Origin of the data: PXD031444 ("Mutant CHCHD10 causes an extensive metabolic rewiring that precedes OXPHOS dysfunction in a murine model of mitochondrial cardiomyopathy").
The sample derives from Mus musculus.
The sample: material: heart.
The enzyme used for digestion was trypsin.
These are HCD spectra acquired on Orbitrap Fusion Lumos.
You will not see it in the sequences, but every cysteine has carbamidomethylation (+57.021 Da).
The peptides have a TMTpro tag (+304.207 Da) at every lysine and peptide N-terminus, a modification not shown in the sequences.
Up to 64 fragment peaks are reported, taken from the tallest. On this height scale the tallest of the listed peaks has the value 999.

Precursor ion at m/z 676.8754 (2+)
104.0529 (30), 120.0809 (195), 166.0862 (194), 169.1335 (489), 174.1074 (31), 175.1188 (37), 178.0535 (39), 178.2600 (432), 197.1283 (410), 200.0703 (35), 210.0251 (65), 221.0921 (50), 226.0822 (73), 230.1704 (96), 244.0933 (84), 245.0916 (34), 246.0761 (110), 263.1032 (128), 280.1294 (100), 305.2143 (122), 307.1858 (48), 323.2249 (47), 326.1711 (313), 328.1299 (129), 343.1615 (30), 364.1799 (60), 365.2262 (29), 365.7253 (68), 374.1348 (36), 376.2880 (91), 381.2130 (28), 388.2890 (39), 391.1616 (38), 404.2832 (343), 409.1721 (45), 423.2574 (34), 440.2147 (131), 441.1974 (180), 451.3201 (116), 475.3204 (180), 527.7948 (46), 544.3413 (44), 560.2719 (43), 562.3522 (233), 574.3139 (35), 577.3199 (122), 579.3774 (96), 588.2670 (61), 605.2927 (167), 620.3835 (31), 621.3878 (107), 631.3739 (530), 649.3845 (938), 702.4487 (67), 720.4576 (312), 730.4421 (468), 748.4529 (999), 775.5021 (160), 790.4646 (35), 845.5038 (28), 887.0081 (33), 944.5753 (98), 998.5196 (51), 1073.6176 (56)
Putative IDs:
#1 VASSVPVENF, very strong, 99%
Modified residues: only the fixed ones
Theoretical neutral mass: 1351.7308 Da
Backbone bonds with an ion: 9 of 9
From protein: 2-oxoglutarate dehydrogenase complex component E1 (Ogdh, Q60597)
Location: 620-629
Neutral mass: 1351.736 Da
Cleavage: one end was not made by the enzyme
Marked peaks:
120.0809	immonium F
166.0862	y1
169.1335	int. VP-CO
197.1283	int. VP
226.0822	int. EN-H2O
244.0933	int. EN
263.1032	y2-NH3
280.1294	y2
305.2143	whole tag
326.1711	int. PVE
343.1615	int. VEN
376.2880	a1
391.1616	y3-H2O
404.2832	b1
409.1721	y3
440.2147	int. PVEN
475.3204	b2
544.3413	b3-H2O
562.3522	b3
588.2670	y5-NH3
605.2927	y5
621.3878	a4
631.3739	b4-H2O
649.3845	b4
720.4576	a5
730.4421	b5-H2O
748.4529	b5
845.5038	b6
944.5753	b7
1073.6176	b8